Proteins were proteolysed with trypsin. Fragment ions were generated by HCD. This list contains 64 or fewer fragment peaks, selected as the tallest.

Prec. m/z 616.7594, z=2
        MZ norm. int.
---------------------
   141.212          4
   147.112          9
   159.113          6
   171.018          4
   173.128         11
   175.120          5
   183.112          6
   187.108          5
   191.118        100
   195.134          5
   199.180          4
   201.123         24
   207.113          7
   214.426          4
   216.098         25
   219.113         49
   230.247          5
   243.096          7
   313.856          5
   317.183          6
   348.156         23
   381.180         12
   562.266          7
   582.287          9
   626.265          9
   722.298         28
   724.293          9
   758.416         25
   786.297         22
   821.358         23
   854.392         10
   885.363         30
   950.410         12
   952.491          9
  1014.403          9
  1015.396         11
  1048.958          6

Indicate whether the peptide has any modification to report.
Modified: yes (carbamidomethylation on C5 and oxidation on M9).

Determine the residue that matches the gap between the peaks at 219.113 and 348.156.
Peak-to-peak difference 129.043; matches glutamate (E), residue mass 129.043.

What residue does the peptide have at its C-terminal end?
It is lysine (K).

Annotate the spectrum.
147.112 y1+ +K | 381.180 y3+ +SM[Oxidation] | 626.265 y5+ +NM | 786.297 y6+ +C[Carbamidomethyl] | 885.363 y7+ +V | 1014.403 y8+ +E | 219.113 b2+ +AF | 348.156 b3+ +E | 317.183 y3-CH4SO+ | 562.266 y5-CH4SO+ | 722.298 y6-CH4SO+ | 950.410 y8-CH4SO+ | 191.118 a2+

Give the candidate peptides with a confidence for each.
AFEVC[Carbamidomethyl]NMSM[Oxidation]K, probability 95%

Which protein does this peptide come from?
Glutamate dehydrogenase (B9G79_14870, A0A1Z3NB90, Bdellovibrio bacteriovorus), residues 208 to 217.

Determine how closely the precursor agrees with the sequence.
Error in ppm: +0.6 (calculated m/z 616.7591).

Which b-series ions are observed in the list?
b2 and b3.

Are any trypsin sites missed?
The peptide contains none.